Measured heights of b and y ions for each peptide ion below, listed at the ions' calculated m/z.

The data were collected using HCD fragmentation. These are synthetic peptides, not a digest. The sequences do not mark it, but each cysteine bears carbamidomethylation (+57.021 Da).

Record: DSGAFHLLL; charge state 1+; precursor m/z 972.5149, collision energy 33
260.09 -- 4 b3;
331.12 -- 15 b4;
478.19 -- 10 b5;
495.33 -- 19 y4;
615.25 -- 100 b6;
642.40 -- 3 y5;
728.34 -- 78 b7;
841.42 -- 31 b8;
857.49 -- 3 y8

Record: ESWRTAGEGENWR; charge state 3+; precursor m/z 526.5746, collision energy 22
175.12 -- 18 y1;
217.08 -- 9 b2;
302.65 -- 3 y4^2+;
331.16 -- 26 y5^2+;
361.20 -- 13 y2;
366.18 -- 6 b6^2+;
395.68 -- 8 y6^2+;
424.19 -- 23 y7^2+;
459.21 -- 6 b8^2+;
459.71 -- 6 y8^2+;
475.24 -- 44 y3;
588.28 -- 10 y10^2+;
604.28 -- 24 y4;
661.31 -- 100 y5;
681.32 -- 36 y11^2+;
724.84 -- 23 y12^2+;
731.35 -- 8 b6;
790.35 -- 14 y6;
847.37 -- 51 y7;
917.41 -- 4 b8

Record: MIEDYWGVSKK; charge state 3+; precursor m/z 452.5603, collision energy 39
147.11 -- 34 y1;
231.16 -- 1 y4^2+;
245.13 -- 27 b2;
275.21 -- 30 y2;
352.71 -- 1 y6^2+;
362.24 -- 67 y3;
374.17 -- 6 b3;
461.31 -- 16 y4;
489.20 -- 10 b4;
518.33 -- 100 y5;
704.41 -- 33 y6;
867.47 -- 9 y7;
982.50 -- 10 y8;
1111.54 -- 6 y9

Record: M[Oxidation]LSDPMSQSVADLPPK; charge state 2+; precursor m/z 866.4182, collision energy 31
147.11 -- 7 y1;
244.17 -- 15 y2;
261.13 -- 47 b2;
341.22 -- 100 y3;
348.16 -- 11 b3;
454.30 -- 21 y4;
463.19 -- 22 b4;
560.24 -- 2 b5;
569.33 -- 6 y5;
635.33 -- 22 y12^2+;
640.37 -- 10 y6;
691.28 -- 2 b6;
826.47 -- 14 y8;
954.53 -- 7 y9;
1041.56 -- 19 y10;
1172.60 -- 6 y11;
1269.65 -- 44 y12;
1384.68 -- 8 y13;
1471.71 -- 9 y14;
1488.67 -- 3 b14

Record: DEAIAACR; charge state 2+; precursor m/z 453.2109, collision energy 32
175.12 -- 9 y1;
245.08 -- 90 b2;
316.11 -- 43 b3;
335.15 -- 4 y2;
406.19 -- 22 y3;
429.20 -- 2 b4;
477.22 -- 100 y4;
590.31 -- 46 y5;
661.35 -- 54 y6

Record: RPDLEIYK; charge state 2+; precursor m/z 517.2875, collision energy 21
147.11 -- 52 y1;
254.16 -- 35 b2;
310.18 -- 53 y2;
362.70 -- 9 b6^2+;
369.19 -- 49 b3;
423.26 -- 35 y3;
611.31 -- 47 b5;
665.39 -- 46 y5;
724.40 -- 96 b6;
780.41 -- 27 y6;
877.47 -- 14 y7;
887.46 -- 100 b7

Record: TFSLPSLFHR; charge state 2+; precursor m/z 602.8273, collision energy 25
175.12 -- 2 y1;
249.12 -- 21 b2;
312.18 -- 2 y2;
336.16 -- 21 b3;
378.71 -- 14 y6^2+;
435.25 -- 6 y7^2+;
449.24 -- 4 b4;
459.25 -- 3 y3;
478.77 -- 12 y8^2+;
552.30 -- 4 y9^2+;
572.33 -- 1 y4;
659.36 -- 4 y5;
756.42 -- 100 y6;
869.50 -- 7 y7;
956.53 -- 41 y8;
1030.54 -- 1 b9

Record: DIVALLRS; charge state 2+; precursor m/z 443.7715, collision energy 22
106.05 -- 2 y1;
229.12 -- 57 b2;
262.15 -- 3 y2;
328.19 -- 19 b3;
329.72 -- 21 y6^2+;
375.24 -- 12 y3;
391.25 -- 3 b7^2+;
399.22 -- 9 b4;
488.32 -- 24 y4;
512.31 -- 3 b5;
559.36 -- 69 y5;
658.42 -- 100 y6;
781.49 -- 2 b7

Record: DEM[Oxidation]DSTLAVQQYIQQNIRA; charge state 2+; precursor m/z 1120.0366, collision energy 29
246.16 -- 27 y2;
359.24 -- 14 y3;
392.11 -- 18 b3;
473.28 -- 27 y4;
507.14 -- 32 b4;
594.17 -- 14 b5;
601.34 -- 36 y5;
729.40 -- 64 y6;
808.30 -- 14 b7;
842.48 -- 45 y7;
879.34 -- 32 b8;
978.41 -- 18 b9;
1005.55 -- 45 y8;
1133.61 -- 55 y9;
1261.66 -- 100 y10;
1360.73 -- 45 y11;
1431.77 -- 50 y12

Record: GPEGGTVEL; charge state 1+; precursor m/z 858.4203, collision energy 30
155.08 -- 35 b2;
261.14 -- 16 y2;
284.12 -- 100 b3;
341.15 -- 51 b4;
360.21 -- 7 y3;
398.17 -- 33 b5;
461.26 -- 5 y4;
499.21 -- 58 b6;
575.30 -- 9 y6;
598.28 -- 56 b7;
727.33 -- 42 b8;
801.40 -- 9 y8

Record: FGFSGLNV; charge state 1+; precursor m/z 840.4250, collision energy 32
205.10 -- 47 b2;
232.13 -- 100 y2;
345.21 -- 14 y3;
352.17 -- 45 b3;
402.23 -- 8 y4;
439.20 -- 34 b4;
489.27 -- 24 y5;
496.22 -- 55 b5;
609.30 -- 55 b6;
636.34 -- 9 y6;
723.35 -- 33 b7

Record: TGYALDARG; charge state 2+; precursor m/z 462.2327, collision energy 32
159.08 -- 17 b2;
232.14 -- 1 y2;
303.18 -- 85 y3;
322.14 -- 20 b3;
393.18 -- 4 b4;
418.20 -- 28 y4;
531.29 -- 51 y5;
602.33 -- 100 y6;
765.39 -- 30 y7;
822.41 -- 23 y8

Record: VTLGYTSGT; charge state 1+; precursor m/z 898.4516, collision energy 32
120.07 -- 5 y1;
177.09 -- 20 y2;
201.12 -- 57 b2;
264.12 -- 20 y3;
314.21 -- 6 b3;
365.17 -- 50 y4;
371.23 -- 100 b4;
528.23 -- 23 y5;
534.29 -- 37 b5;
585.25 -- 8 y6;
635.34 -- 24 b6;
698.34 -- 21 y7;
722.37 -- 8 b7;
779.39 -- 5 b8;
799.38 -- 5 y8

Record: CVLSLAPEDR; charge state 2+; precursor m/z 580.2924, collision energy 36
175.12 -- 51 y1;
260.11 -- 59 b2;
290.15 -- 15 y2;
373.19 -- 14 b3;
460.22 -- 3 b4;
516.24 -- 36 y4;
587.28 -- 46 y5;
700.36 -- 27 y6;
787.39 -- 78 y7;
900.48 -- 100 y8;
999.55 -- 3 y9